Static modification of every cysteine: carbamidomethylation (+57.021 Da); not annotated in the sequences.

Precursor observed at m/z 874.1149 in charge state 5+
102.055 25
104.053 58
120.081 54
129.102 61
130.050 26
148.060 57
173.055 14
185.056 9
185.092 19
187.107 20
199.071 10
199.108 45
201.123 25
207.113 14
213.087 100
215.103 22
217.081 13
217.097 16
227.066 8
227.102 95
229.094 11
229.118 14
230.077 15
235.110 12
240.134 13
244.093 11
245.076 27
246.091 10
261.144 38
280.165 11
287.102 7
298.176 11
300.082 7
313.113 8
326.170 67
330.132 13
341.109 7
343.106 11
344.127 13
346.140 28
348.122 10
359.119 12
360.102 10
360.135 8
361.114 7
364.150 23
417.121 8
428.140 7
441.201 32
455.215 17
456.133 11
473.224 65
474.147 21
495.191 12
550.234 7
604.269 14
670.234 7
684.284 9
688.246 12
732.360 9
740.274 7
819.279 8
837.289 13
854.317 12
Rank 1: FSEMMNNMGGDEDVDLPEVDGADDDS(ph)QDS(ph)DDEKMPDLE, good
Mods: phosphorylation on S26 and phosphorylation on S29; Monoisotopic mass: 4365.5304 Da; Intensity explained: 51%; Backbone bonds with an ion: 10 of 37; From protein: Prostaglandin E synthase 3 (PTGES3, Q15185); Stretches of unproven order: F1-S2, M5-N6, M8-E32, P35-D36
Ions assigned: 326.170 (int. DLP) | 473.224 (y4) | 104.053 (Imm-M) | 148.060 (y1) | 120.081 (Imm-F) | 261.144 (y2) | 441.201 (int. PEVD) | 346.140 (b3-H2O) | 130.050 (y1-H2O) | 102.055 (Imm-E) | 364.150 (b3) | 455.215 (y4-H2O) | 217.097 (b2-H2O) | 230.077 (int. GGD) | 207.113 (a2) | 604.269 (y5) | 344.127 (int. MPD) | 837.289 (b7-NH3) | 330.132 (int. DVD) | 235.110 (b2) | 495.191 (b4) | 359.119 (int. GGDE) | 854.317 (b7) | 244.093 (int. DGA) | 246.091 (int. MGG) | 360.102 (int. DED) | 348.122 (int. SEM) | 732.360 (y6) | 360.135 (int. MNN) | 740.274 (b6)

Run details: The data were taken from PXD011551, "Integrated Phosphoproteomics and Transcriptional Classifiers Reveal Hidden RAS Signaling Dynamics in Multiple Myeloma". Taxon: Homo sapiens. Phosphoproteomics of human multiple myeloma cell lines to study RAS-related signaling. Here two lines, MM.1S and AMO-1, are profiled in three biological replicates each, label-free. Experimental condition: health: multiple myeloma; strain: MM.1S; extract: phosphopeptide enrichment (Fe3+-IMAC). Enzyme used for proteolysis: trypsin. Mass spectrometer: Q Exactive Plus. Fragmentation method: HCD.